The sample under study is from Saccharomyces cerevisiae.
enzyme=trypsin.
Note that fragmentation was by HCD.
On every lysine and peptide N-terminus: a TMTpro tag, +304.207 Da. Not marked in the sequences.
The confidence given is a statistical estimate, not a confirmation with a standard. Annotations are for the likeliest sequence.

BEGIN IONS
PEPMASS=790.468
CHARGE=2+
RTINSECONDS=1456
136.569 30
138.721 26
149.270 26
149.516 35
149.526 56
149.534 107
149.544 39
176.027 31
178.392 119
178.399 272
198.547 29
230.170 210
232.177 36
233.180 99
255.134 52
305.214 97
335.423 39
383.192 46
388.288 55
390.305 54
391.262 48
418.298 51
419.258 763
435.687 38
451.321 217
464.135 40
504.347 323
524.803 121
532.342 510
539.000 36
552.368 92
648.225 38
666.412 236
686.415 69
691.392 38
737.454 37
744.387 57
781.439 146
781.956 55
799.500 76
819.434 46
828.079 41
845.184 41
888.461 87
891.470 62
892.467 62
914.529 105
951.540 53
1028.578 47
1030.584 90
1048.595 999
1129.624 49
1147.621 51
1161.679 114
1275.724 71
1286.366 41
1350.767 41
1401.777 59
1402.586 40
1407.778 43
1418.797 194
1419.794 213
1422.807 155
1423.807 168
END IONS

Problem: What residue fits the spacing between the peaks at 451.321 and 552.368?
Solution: The two peaks differ by 101.047; this matches threonine (T), residue mass 101.048.

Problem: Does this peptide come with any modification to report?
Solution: Modifications to report: none.

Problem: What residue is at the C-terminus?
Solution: K, lysine.

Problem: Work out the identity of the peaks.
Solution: 451.32: y_1 +K, 552.37: y_2 +T, 666.41: y_3 +N, 781.44: y_4 +D, 951.54: y_6 +GL, 1048.60: y_7 +P, 524.80: y_7^2+, 1161.68: y_8 +I, 419.26: b_1 +N, 532.34: b_2 +I, 686.42: b_4 +PG, 799.50: b_5 +L, 914.53: b_6 +D, 1028.58: b_7 +N, 1129.62: b_8 +T, 1030.58: y_7-18, 391.26: a_1, 504.35: a_2, 781.96: precursor-17^2+, 383.19: internal-PGLD, 305.21: tag ion

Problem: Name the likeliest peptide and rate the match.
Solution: NIPGLDNTK
Confidence in the match: confident, 99%
Other possibilities: nothing close